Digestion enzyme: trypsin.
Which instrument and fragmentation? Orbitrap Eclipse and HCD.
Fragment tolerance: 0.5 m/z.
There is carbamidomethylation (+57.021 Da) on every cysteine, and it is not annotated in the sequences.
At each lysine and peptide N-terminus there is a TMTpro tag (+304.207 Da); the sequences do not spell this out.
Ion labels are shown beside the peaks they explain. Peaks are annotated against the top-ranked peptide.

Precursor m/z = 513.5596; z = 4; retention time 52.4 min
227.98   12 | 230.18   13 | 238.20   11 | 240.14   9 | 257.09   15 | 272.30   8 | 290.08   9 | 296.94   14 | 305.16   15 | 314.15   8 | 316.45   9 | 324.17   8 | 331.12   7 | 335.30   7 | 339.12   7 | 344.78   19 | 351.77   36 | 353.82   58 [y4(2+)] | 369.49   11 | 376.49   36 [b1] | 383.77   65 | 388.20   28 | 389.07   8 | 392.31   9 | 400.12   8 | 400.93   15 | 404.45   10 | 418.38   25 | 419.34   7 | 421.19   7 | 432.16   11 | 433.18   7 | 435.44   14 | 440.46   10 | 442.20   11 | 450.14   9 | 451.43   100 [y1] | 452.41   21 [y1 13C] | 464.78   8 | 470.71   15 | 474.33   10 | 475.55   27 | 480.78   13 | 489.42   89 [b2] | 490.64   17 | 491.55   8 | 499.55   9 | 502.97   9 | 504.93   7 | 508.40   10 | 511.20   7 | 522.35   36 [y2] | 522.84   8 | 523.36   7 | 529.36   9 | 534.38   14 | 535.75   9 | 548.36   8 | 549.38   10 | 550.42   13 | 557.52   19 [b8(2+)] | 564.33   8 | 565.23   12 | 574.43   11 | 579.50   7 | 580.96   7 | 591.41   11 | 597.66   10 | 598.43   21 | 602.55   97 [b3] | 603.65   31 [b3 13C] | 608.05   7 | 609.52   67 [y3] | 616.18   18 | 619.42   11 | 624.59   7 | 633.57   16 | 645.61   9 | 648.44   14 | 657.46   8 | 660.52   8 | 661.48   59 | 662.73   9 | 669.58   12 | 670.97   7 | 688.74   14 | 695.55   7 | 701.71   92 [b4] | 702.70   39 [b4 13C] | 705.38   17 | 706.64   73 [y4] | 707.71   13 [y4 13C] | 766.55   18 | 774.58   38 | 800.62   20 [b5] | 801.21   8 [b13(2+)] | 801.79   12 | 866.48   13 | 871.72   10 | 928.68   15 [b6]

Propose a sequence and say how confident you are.
ALIVVQQGMTPSAK [very strong]

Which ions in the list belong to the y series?
y1, y2, y3 and y4.

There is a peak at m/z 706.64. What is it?
The ion y4 gives the peak at m/z 706.64; it corresponds to the last 4 residues (PSAK), charge 1+.

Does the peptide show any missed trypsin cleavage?
The peptide contains none.